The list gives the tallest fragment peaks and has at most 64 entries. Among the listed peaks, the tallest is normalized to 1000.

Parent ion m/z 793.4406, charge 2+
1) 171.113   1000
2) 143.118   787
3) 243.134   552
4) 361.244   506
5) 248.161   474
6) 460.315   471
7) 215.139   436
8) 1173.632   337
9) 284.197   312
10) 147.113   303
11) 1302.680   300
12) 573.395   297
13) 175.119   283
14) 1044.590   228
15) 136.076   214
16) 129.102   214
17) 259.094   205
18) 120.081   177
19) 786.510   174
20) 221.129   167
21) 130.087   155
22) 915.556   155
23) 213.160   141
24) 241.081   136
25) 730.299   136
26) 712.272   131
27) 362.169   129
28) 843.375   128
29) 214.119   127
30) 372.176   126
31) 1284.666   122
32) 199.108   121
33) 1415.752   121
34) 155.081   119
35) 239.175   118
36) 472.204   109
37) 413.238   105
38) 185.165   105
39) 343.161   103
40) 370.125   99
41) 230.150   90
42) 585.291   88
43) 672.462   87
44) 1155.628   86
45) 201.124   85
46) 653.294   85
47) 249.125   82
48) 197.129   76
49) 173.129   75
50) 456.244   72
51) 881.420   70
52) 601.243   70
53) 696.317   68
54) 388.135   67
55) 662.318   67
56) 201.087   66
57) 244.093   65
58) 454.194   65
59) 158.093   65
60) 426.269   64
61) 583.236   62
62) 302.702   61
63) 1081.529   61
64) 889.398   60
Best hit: AVIEEEENVIVLTK (firm)
Chemical formula: C70H120N16O25
Theoretical neutral mass: 1584.8611 Da
Intensity explained: 76%
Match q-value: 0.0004
Protein match: Protein disulfide-isomerase 2 (pdi-2, Q17770)
Peptide ends: one end was not made by the enzyme
Order not fixed by the main ion series: A1-V2
Ions assigned: 129.102 (y1-H2O+); 130.087 (y1-NH3+); 143.118 (a2+); 147.113 (y1+); 171.113 (b2+); 185.165 (internal VI-CO); 197.129 (internal LT-H2O); 213.160 (internal VI); 214.119 (internal NV); 215.139 (internal LT); 230.150 (y2-H2O+); 241.081 (internal EE-H2O); 243.134 (internal IE); 244.093 (internal EN); 248.161 (y2+); 259.094 (internal EE); 284.197 (b3+); 343.161 (internal ENV); 361.244 (y3+); 370.125 (internal EEE-H2O); 372.176 (internal IEE); 388.135 (internal EEE); 413.238 (b4+); 426.269 (internal NVIV); 456.244 (internal ENVI); 460.315 (y4+); 472.204 (internal EENV); 573.395 (y5+); 672.462 (y6+); 786.510 (y7+); 915.556 (y8+); 1044.590 (y9+); 1155.628 (y10-H2O+); 1173.632 (y10+); 1284.666 (y11-H2O+); 1302.680 (y11+); 1415.752 (y12+)

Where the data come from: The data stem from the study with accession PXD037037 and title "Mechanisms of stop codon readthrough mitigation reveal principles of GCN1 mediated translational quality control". Species listed for the study: Caenorhabditis elegans and Homo sapiens. Digestion protease: trypsin. Note that the data were acquired on Q Exactive HF with HCD fragmentation.